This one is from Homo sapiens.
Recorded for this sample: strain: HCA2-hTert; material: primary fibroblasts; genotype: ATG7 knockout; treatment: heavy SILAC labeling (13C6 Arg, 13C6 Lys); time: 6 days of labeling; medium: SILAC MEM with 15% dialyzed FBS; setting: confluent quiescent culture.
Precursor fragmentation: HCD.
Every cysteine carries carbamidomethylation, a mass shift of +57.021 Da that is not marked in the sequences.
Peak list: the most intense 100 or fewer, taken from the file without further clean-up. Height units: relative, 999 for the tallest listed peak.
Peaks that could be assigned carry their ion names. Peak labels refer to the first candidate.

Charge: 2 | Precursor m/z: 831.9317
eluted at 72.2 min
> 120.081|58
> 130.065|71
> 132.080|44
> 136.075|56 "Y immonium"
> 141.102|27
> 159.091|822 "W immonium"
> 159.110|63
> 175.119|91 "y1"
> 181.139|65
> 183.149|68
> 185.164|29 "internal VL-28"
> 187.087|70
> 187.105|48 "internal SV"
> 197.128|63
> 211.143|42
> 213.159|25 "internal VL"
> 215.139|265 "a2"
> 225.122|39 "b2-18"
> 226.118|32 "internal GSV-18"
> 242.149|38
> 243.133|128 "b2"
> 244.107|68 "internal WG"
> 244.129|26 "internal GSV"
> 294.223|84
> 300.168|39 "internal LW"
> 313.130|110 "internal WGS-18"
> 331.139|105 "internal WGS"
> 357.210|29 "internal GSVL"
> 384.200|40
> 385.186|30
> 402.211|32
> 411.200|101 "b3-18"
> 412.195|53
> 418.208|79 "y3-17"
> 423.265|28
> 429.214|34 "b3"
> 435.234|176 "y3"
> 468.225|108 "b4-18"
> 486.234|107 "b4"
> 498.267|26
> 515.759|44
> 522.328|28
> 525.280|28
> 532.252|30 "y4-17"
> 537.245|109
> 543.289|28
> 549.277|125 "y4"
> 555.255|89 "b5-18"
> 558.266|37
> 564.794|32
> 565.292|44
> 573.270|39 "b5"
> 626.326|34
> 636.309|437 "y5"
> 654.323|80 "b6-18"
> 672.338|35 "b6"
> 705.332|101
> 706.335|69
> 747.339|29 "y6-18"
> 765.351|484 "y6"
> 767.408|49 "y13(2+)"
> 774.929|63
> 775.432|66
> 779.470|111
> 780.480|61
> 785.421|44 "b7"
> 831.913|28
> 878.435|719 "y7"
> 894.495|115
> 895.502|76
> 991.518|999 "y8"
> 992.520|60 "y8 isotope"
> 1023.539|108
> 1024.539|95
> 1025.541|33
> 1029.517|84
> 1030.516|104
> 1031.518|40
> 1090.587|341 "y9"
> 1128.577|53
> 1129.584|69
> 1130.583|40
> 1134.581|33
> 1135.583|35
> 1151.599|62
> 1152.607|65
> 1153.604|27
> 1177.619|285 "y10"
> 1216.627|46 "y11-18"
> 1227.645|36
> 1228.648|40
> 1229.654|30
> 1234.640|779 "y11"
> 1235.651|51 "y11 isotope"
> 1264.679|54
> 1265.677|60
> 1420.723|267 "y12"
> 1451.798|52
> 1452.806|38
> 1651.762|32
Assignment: ELWGSVLLESNPYR [secure]
PTMs: none | Precursor mass error: +4.5 ppm | Share of listed intensity explained: 70% | Bond coverage: 12 of 13 | Source protein: Clathrin heavy chain 1 (CLTC, Q00610) | Position in protein: 954-967 | Species: Homo sapiens